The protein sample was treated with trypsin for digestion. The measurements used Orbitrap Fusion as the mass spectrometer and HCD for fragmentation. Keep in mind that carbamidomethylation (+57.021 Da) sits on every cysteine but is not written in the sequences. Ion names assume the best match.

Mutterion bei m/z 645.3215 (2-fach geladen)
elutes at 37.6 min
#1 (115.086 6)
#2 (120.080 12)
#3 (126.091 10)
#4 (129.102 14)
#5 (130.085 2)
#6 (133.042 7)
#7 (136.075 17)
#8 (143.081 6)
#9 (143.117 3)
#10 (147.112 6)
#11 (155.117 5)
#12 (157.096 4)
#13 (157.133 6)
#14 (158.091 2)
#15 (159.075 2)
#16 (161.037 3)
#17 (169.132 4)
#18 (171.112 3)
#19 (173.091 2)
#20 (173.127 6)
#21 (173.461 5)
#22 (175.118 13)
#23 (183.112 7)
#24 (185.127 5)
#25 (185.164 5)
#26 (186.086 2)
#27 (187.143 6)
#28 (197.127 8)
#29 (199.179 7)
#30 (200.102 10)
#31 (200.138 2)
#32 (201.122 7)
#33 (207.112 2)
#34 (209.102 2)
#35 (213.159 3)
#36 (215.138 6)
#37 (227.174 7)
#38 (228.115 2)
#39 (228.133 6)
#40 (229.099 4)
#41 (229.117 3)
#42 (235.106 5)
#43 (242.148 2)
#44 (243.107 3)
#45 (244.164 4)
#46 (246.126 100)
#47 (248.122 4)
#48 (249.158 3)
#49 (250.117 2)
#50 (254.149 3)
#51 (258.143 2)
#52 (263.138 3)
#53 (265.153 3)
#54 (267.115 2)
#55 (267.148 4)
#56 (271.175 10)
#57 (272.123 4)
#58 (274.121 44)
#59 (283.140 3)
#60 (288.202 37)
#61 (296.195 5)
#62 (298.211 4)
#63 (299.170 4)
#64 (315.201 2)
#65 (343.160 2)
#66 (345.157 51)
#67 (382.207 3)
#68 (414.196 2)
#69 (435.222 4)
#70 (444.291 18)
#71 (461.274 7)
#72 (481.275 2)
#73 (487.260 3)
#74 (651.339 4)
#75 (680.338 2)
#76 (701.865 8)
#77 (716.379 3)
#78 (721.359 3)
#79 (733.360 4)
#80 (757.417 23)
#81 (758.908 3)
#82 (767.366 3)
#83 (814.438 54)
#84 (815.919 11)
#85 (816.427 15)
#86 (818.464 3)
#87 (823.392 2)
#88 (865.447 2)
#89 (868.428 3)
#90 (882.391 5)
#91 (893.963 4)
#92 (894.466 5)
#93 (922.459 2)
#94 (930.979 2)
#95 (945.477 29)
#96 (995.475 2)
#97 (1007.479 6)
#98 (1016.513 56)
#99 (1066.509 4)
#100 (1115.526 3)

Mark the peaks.
246.13 a(2), 1016.51 y(10), 814.44 y(8), 345.16 b(3), 274.12 b(2), 945.48 y(9), 757.42 y(7), 444.29 y(4), 175.12 y(1), 133.04 a(1), 157.13 int(IA-CO), 185.16 int(LV-CO), 185.13 int(IA), 143.12 int(GL-CO), 171.11 int(GL), 1115.53 b(11), 213.16 int(LV), 158.09 y(1)-NH3

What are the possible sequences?
CIAMGPTDGLVR
Est. probability: 0.95

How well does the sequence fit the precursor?
The mass error is +1.3 ppm, as the calculated m/z is 645.3207.

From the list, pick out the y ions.
y1, y4, y7, y8, y9 and y10.